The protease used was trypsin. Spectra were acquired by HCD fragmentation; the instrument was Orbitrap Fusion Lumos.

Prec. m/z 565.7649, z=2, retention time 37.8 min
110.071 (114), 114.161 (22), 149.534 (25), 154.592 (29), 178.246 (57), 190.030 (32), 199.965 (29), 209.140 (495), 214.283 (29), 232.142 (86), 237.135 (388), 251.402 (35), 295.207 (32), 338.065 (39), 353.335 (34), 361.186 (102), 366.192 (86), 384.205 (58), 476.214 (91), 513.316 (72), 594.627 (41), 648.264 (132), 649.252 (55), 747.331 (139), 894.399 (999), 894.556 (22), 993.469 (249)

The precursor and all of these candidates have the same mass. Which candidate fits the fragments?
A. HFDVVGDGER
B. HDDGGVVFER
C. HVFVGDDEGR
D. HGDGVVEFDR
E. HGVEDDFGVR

C fits best.

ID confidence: 0.99
What each peak is: 232.142: y2; 361.186: y3; 476.214: y4; 648.264: y6; 747.331: y7; 894.399: y8; 993.469: y9; 237.135: b2; 384.205: b3; 366.192: b3-H2O; 209.140: a2; 110.071: imm(H)